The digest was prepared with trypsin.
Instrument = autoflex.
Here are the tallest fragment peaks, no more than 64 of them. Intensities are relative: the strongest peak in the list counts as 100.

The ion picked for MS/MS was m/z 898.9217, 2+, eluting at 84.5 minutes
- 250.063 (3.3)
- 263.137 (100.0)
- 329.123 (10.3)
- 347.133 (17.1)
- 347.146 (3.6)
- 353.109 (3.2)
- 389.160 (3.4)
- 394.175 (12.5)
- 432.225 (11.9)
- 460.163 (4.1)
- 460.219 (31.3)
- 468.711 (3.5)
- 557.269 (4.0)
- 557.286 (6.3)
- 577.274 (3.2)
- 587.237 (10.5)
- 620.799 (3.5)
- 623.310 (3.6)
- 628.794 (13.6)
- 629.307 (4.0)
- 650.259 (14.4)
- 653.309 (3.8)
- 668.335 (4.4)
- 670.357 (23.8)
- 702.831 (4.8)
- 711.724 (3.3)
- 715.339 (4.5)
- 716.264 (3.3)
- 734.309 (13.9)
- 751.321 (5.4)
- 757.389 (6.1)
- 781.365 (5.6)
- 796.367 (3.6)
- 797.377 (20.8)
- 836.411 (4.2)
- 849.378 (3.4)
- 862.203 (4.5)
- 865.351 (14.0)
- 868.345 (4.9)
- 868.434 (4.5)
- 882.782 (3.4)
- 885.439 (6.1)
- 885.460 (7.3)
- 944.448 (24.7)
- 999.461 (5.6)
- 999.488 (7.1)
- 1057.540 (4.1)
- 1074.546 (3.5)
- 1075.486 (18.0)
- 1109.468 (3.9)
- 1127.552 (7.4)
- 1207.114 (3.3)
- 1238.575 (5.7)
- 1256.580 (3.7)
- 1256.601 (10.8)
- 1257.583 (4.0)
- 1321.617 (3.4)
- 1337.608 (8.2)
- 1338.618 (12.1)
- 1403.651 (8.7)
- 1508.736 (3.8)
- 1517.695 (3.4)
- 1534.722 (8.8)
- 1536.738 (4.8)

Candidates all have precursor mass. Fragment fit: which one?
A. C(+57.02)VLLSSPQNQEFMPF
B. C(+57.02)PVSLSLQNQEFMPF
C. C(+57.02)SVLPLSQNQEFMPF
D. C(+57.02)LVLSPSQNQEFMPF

Option C: C(+57.02)SVLPLSQNQEFMPF. Matched b and y ion counts: 9 for A, 10 for B, 14 for C and 10 for D.

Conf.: confident, 99%
Labelled peaks: 263.137 [y2], 394.175 [y3], 1337.608 [y11], 347.133 [b3], 460.219 [b4], 557.269 [b5], 670.357 [b6], 757.389 [b7], 885.460 [b8], 999.488 [b9], 1127.552 [b10], 1256.601 [b11], 1403.651 [b12], 1534.722 [b13], 1109.468 [y9-H2O], 329.123 [b3-H2O], 868.434 [b8-NH3], 1238.575 [b11-H2O], 1517.695 [b13-NH3], 432.225 [a4], 668.335 [internal-PLSQNQ], 1338.618 [y11 13C]